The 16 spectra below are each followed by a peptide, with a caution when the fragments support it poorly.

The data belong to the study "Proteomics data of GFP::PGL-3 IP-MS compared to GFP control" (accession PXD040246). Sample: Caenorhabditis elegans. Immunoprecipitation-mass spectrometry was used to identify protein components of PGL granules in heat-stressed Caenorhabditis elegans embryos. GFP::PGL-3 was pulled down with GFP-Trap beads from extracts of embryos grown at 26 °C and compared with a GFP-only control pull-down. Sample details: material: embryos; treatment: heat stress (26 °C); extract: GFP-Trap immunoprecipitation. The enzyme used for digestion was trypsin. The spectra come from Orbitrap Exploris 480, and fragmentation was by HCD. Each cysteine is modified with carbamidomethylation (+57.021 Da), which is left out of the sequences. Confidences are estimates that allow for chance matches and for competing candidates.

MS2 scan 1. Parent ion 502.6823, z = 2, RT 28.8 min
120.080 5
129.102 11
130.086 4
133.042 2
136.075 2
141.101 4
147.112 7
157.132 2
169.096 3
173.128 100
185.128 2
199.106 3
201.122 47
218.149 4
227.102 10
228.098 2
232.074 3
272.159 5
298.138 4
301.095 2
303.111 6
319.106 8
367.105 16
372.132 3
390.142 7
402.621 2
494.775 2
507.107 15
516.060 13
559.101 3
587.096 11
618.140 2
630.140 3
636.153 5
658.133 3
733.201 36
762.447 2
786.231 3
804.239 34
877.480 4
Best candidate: none found

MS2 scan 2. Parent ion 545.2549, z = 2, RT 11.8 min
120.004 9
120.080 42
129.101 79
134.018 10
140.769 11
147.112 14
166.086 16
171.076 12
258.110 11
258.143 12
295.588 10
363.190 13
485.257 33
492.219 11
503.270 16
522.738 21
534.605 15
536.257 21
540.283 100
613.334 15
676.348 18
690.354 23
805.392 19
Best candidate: no reliable match

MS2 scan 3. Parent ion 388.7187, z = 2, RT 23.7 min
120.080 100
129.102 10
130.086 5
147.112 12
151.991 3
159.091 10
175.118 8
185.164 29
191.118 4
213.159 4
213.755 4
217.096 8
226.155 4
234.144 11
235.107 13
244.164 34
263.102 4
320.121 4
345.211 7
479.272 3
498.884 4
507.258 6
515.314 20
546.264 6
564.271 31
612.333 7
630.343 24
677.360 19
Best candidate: VLGSWSK
ID confidence: 90%
Other possibilities: -
Error: +0.0 ppm
Intensity explained: 36%
Peak assignments: y1 +K (147.112) | y2 +S (234.144) | y4 +SW (507.258) | y5 +G (564.271) | y6 +L (677.360) | b2 +VL (213.159) | y1-H2O (129.102) | y1-NH3 (130.086) | y5-H2O (546.264) | a2 (185.164) | imm W (159.091)

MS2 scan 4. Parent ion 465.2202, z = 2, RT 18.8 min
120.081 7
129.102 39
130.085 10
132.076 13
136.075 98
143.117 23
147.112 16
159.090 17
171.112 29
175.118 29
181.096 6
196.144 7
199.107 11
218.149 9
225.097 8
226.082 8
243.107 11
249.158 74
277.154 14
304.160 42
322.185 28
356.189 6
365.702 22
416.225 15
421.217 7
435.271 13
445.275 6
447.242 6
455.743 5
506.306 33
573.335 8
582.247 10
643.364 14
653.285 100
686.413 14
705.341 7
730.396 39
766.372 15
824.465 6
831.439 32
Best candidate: YIAYDER
ID confidence: 90%
Other possibilities: -
Error: -3.4 ppm
Intensity explained: 45%
Peak assignments: y1 +R (175.118) | y2 +E (304.160) | y4 +YD (582.247) | y5 +A (653.285) | y6 +I (766.372) | b2 +YI (277.154) | a2 (249.158) | imm Y (136.075)

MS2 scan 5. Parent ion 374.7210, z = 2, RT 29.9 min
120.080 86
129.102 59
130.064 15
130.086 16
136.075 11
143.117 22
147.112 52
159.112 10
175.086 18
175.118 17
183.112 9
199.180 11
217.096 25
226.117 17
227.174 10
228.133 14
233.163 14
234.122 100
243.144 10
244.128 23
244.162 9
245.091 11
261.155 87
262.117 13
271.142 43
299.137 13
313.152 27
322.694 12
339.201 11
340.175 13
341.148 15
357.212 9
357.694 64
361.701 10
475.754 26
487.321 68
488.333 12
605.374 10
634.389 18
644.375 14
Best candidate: no confident match

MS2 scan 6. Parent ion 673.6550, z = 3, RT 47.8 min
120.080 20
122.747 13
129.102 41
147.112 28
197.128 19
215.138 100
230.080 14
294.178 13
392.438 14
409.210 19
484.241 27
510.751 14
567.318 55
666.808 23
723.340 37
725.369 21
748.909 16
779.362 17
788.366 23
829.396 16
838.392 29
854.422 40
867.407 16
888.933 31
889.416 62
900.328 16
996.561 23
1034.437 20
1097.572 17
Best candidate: no peptide assigned

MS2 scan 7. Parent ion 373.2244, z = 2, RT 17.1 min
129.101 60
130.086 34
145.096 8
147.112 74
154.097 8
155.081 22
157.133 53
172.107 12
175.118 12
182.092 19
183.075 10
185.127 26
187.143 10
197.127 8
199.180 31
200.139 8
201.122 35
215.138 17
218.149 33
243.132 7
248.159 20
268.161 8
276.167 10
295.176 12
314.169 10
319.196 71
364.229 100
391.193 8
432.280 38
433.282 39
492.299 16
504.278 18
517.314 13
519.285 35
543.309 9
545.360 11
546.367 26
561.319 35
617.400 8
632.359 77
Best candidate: LAELATK
ID confidence: 90%
Other possibilities: -
Error: -5.2 ppm
Intensity explained: 50%
Peak assignments: y1 +K (147.112) | y2 +T (248.159) | y3 +A (319.196) | y4 +L (432.280) | y5 +E (561.319) | y6 +A (632.359) | b2 +LA (185.127) | b3 +E (314.169) | y1-H2O (129.101) | y1-NH3 (130.086) | y5-H2O (543.309) | a2 (157.133) | internal EL-CO (215.138) | internal EL (243.132)

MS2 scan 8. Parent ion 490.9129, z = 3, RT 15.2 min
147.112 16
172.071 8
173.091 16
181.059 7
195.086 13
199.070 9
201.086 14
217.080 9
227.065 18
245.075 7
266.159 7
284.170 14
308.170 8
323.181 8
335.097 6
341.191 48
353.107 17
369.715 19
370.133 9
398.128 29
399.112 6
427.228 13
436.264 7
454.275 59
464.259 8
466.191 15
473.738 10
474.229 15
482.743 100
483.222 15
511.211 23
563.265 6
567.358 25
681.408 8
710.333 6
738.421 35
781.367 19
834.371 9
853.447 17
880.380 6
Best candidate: unknown

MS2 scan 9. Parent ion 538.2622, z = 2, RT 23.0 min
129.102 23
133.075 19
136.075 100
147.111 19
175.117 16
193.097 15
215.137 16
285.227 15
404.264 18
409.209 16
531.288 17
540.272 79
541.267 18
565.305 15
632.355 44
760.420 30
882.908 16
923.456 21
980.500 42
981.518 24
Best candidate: unassigned

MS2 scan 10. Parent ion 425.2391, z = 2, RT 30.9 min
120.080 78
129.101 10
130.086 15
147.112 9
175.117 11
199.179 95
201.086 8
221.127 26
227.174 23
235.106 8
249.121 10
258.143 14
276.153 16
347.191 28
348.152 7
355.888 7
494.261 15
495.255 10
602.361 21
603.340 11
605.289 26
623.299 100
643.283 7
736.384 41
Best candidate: LIEFAEK
ID confidence: 95%
Other possibilities: -
Error: -0.8 ppm
Intensity explained: 81%
Peak assignments: y1 +K (147.112) | y2 +E (276.153) | y3 +A (347.191) | y4 +F (494.261) | y5 +E (623.299) | y6 +I (736.384) | b2 +LI (227.174) | y1-H2O (129.101) | y1-NH3 (130.086) | y2-H2O (258.143) | y5-H2O (605.289) | a2 (199.179) | internal AE (201.086) | internal EFA (348.152) | imm F (120.080)

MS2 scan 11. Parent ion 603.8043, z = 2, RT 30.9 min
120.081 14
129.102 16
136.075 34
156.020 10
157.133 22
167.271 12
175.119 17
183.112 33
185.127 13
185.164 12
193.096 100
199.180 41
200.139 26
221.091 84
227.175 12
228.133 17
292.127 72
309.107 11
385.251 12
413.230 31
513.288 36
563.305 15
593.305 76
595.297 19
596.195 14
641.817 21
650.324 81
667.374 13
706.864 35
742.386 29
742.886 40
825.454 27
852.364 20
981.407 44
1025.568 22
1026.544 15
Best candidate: no reliable match

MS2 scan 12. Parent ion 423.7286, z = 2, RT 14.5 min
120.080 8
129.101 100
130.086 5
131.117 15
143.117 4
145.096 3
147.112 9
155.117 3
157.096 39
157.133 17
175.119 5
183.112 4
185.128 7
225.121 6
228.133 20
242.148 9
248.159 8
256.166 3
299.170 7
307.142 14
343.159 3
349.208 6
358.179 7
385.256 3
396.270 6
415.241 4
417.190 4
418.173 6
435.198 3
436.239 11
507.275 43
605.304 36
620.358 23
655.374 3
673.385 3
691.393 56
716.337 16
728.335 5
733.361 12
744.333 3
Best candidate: IQGLQCK
ID confidence: 95%
Other possibilities: -
Error: -0.3 ppm
Intensity explained: 42%
Peak assignments: y1 +K (147.112) | y2 +C (307.142) | y3 +Q (435.198) | y5 +GL (605.304) | y6 +Q (733.361) | b2 +IQ (242.148) | b3 +G (299.170) | y1-H2O (129.101) | y1-NH3 (130.086) | y3-H2O (417.190) | y3-NH3 (418.173) | y6-NH3 (716.337) | b2-NH3 (225.121)

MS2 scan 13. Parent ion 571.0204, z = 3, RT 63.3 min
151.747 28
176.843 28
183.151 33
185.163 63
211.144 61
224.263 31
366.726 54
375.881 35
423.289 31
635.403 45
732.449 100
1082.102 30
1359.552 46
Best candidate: IVPLLVCLAPPLHLR
ID confidence: 60%
Other possibilities: -
Peak assignments: y5 (635.403) | y6 +P (732.449) | y6(2+) (366.726) | b4 (423.289) | a2 (185.163) | internal PL-CO (183.151) | internal PL (211.144)

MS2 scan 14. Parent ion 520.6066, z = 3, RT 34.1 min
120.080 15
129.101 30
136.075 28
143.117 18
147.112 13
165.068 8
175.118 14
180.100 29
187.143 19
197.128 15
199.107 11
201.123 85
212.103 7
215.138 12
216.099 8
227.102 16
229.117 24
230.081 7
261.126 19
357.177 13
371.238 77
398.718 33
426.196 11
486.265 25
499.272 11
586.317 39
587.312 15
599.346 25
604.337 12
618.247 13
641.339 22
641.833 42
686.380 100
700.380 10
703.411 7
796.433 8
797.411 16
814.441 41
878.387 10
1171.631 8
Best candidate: LM[Oxidation]QPEEIVKDVSR
ID confidence: 80%
Other possibilities: -
Peak assignments: y1 +R (175.118) | y5 (604.337) | y6 +V (703.411) | y10 (1171.631) | y10(2+) (586.317) | b2 +LM[Oxidation] (261.126) | y5-NH3 (587.312) | y6-NH3 (686.380) | y11-H2O(2+) (641.339) | y11-NH3(2+) (641.833) | b2-CH4SO (197.128) | parent-CH4SO(3+) (499.272)

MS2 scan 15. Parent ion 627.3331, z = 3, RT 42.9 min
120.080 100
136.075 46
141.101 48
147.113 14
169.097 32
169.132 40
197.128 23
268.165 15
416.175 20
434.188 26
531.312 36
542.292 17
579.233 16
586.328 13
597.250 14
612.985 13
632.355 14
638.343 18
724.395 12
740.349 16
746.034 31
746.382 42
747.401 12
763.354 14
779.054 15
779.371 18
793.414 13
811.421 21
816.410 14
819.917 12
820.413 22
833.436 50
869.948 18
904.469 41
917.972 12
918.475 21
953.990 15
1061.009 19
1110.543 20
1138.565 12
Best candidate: QLVSNLSSFASNTPSTVK
ID confidence: 90%
Other possibilities: -
Error: +4.7 ppm
Intensity explained: 40%
Peak assignments: y1 +K (147.113) | y5 (531.312) | y6 +T (632.355) | y8 +SN (833.436) | y9 +A (904.469) | y11 +SF (1138.565) | y16(2+) (819.917) | b5 (542.292) | y8-NH3 (816.410) | b6-NH3 (638.343) | b7-H2O (724.395) | b8-H2O (811.421) | imm F (120.080) | y16(2+)+i (820.413)

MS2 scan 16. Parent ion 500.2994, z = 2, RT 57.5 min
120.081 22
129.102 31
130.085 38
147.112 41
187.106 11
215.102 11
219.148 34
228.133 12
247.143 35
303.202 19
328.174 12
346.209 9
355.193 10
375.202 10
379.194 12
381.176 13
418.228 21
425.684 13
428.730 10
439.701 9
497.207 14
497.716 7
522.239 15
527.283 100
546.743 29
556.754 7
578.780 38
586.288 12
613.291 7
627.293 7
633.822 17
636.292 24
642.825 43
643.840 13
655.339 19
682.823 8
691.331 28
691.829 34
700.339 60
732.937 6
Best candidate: none found